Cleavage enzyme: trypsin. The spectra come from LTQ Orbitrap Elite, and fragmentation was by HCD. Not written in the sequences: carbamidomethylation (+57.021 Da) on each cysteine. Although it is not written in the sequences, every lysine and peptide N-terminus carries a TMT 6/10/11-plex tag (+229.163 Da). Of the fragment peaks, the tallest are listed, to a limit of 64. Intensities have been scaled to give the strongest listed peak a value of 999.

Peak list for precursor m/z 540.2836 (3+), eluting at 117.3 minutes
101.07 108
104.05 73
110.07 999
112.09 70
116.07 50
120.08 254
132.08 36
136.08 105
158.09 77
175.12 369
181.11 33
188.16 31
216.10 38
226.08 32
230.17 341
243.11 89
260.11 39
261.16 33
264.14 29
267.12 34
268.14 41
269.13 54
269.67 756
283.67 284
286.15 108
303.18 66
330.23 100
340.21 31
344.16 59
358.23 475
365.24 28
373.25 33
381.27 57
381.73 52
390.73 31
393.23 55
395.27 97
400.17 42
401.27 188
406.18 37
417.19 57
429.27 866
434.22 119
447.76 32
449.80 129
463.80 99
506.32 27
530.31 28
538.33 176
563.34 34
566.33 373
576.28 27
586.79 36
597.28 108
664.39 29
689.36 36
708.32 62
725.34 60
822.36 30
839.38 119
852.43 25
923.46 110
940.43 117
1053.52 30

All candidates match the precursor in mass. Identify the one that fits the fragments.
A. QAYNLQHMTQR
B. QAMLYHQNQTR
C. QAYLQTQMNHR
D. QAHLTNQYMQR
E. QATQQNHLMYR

QAHLTNQYMQR, labeled D. The number of matched b and y ions is 4 for A, 3 for B, 3 for C, 15 for D and 4 for E.

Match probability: 99%
Assigned peaks: immonium Q = 101.07 | immonium M = 104.05 | immonium H = 110.07 | immonium R-NH3 = 112.09 | immonium Y = 136.08 | y1-NH3 = 158.09 | y1 = 175.12 | int(TN) = 216.10 | tag ion = 230.17 | int(NQ) = 243.11 | int(MQ) = 260.11 | b3++ = 283.67 | y2-NH3 = 286.15 | y2 = 303.18 | a1 = 330.23 | b4++ = 340.21 | int(TNQ) = 344.16 | b1 = 358.23 | b5-H2O++ = 381.73 | b5++ = 390.73 | a2 = 401.27 | y3-NH3 = 417.19 | b2 = 429.27 | y3 = 434.22 | b6++ = 447.76 | a3 = 538.33 | b3 = 566.33 | y9-H2O++ = 586.79 | y4 = 597.28 | y5-NH3 = 708.32 | y5 = 725.34 | y6-NH3 = 822.36 | y6 = 839.38 | y7 = 940.43 | y8 = 1053.52